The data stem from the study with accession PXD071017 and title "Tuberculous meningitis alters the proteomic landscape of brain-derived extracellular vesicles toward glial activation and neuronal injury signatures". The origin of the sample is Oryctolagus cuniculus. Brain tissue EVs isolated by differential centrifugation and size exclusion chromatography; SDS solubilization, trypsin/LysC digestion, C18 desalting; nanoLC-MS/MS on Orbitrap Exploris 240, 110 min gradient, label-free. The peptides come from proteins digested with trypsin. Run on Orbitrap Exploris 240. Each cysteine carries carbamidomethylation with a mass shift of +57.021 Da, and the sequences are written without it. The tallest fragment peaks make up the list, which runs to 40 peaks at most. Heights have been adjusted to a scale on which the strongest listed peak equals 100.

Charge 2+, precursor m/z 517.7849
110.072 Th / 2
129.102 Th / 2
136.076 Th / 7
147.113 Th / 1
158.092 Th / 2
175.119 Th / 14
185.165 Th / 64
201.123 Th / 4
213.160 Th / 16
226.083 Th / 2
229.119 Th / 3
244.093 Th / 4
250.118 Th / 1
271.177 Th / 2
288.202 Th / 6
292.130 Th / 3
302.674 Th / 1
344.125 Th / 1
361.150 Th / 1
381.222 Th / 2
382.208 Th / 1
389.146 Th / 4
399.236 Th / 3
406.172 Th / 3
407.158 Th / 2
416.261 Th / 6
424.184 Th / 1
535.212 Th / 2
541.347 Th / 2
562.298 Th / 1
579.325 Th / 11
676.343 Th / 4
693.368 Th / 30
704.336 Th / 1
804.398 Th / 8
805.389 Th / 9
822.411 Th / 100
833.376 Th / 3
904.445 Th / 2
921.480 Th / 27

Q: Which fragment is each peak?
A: 175.12 -> y1 +R | 288.20 -> y2 +I | 416.26 -> y3 +Q | 579.33 -> y4 +Y | 693.37 -> y5 +N | 822.41 -> y6 +E | 921.48 -> y7 +V | 213.16 -> b2 +IV | 158.09 -> y1-NH3 | 271.18 -> y2-NH3 | 399.24 -> y3-NH3 | 562.30 -> y4-NH3 | 676.34 -> y5-NH3 | 804.40 -> y6-H2O | 805.39 -> y6-NH3 | 904.45 -> y7-NH3 | 185.17 -> a2 | 201.12 -> int VE-CO | 226.08 -> int EN-H2O | 229.12 -> int VE | 244.09 -> int EN | 292.13 -> int YQ | 389.15 -> int ENY-H2O | 406.17 -> int NYQ | 407.16 -> int ENY | 535.21 -> int ENYQ | 136.08 -> Y immonium

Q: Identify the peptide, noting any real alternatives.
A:
#1 IVENYQIR	99%

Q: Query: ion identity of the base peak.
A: m/z 822.411 is y6: the last 6 residues (ENYQIR), charge 1+.

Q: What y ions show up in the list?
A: y1, y2, y3, y4, y5, y6 and y7.

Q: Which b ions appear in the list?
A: b2.